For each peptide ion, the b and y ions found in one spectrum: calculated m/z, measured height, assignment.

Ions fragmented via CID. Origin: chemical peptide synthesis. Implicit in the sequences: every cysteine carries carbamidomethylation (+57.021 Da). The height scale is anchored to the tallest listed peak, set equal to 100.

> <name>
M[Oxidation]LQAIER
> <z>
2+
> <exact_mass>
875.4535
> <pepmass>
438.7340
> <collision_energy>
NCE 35
        m/z  intensidad  asignación
===================================
    175.119          20          y1
    244.645           2        y4²⁺
    261.127          30          b2
    304.162          43          y2
    308.674           4        y5²⁺
    365.216           1        y6²⁺
    389.185          41          b3
    417.246          35          y3
    460.222          15          b4
    488.283          72          y4
    573.307          15          b5
    616.341         100          y5
    702.349           8          b6
    729.425           5          y6

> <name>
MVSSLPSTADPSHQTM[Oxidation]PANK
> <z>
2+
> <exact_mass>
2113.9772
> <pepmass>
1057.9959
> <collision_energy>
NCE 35
        m/z  intensidad  asignación
===================================
    429.246          20          y4
    518.264           8          b5
    576.281           4          y5
    621.283           1       y11²⁺
    655.806           1       b13²⁺
    677.329           4          y6
    702.349           5          b7
    707.325           1       y13²⁺
    750.841           3       y14²⁺
    799.367          37       y15²⁺
    803.397           3          b8
    805.387           5          y7
    855.909           7       y16²⁺
    874.434           5          b9
    899.425           9       y17²⁺
    927.922          11       b18²⁺
    942.446          17          y8
    984.943           4       b19²⁺
    989.461          28         b10
    992.476           1       y19²⁺
   1029.478           4          y9
   1126.531         100         y10
   1241.558          15         y11
   1310.604           7         b13
   1312.595          13         y12
   1413.643           4         y13
   1438.663           5         b14
   1500.675           4         y14
   1539.711           4         b15
   1597.728          47         y15
   1686.746          16         b16
   1854.836           3         b18

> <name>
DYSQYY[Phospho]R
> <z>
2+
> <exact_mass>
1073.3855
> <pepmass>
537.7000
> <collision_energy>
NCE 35
        m/z  intensidad  asignación
===================================
    175.119          14          y1
    279.098          39          b2
    355.139           4        y4²⁺
    366.130          16          b3
    398.655          24        y5²⁺
    418.149          19          y2
    480.187           8        y6²⁺
    494.188           8          b4
    581.212          46          y3
    657.251           9          b5
    709.271          12          y4
    796.303         100          y5
    900.281          20          b6